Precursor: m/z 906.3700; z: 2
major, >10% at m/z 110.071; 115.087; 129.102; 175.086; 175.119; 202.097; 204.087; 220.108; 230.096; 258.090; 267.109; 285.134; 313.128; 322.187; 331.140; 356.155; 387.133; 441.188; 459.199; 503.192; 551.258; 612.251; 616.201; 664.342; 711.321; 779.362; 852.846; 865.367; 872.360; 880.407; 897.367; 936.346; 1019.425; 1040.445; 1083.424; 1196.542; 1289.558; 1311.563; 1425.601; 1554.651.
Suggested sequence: PC[+57.0215]ENDGVC[+57.0215]TDIGGDFR
Confidence: very strong
Modifications: carbamidomethylation on C2 and carbamidomethylation on C8
Formula: C72H110N22O29S2
Calculated monoisotopic mass: 1810.7250 Da
Bond coverage: 11 of 15
Source protein: Protein delta homolog 1 (DLK1, P80370)
Order not shown by the fragments: P1-C2, G6-V7, G12-D14
Fragment assignments: 175.119 -> y1; 230.096 -> a2; 258.090 -> b2; 322.187 -> y2; 387.133 -> b3; 551.258 -> y5; 616.201 -> b5; 664.342 -> y6; 779.362 -> y7; 880.407 -> y8; 897.367 -> parent-H2O++; 1040.445 -> y9; 1196.542 -> y11; 1311.563 -> y12; 1425.601 -> y13; 1554.651 -> y14

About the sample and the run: The biological material was derived from Homo sapiens. Conditions of this sample: material: urine; clinical group: healthy; extract: protein fraction (ultrafiltration retentate, digested); fraction: fraction 3-5; method: LC-MS/MS, Q Exactive. Dissociation method: HCD.